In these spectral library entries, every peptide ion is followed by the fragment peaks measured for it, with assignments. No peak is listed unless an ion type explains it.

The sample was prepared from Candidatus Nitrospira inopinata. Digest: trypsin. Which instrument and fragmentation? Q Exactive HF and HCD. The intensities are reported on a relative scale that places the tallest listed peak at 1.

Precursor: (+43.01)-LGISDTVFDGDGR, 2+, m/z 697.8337
120.08 [0.144] (F immonium),
129.10 [0.661] (a(1)),
143.12 [0.228] (internal GI-CO),
157.10 [0.394] (b(1)),
158.09 [0.057] (y(1)-NH3),
171.11 [0.192] (internal GI),
173.13 [0.161] (internal IS-CO),
175.12 [0.224] (y(1)),
186.12 [0.059] (a(2)),
201.12 [0.169] (internal IS),
214.12 [0.768] (b(2)),
215.11 [0.056] (y(2)-NH3),
232.14 [0.653] (y(2)),
240.14 [0.055] (internal GIS-H2O),
258.15 [0.088] (internal GIS),
286.10 [0.082] (internal SDT-H2O),
299.21 [0.295] (a(3)),
304.11 [0.063] (internal SDT),
327.20 [0.269] (b(3)),
373.17 [0.309] (internal GISD),
404.19 [0.550] (y(4)),
414.24 [0.056] (b(4)),
519.22 [0.156] (y(5)),
666.29 [0.556] (y(6)),
765.35 [0.215] (y(7)),
866.40 [0.378] (y(8)),
981.43 [0.260] (y(9)),
1050.45 [0.134] (y(10)-H2O),
1068.46 [1.000] (y(10)),
1238.57 [0.184] (y(12))
Certainty: highly likely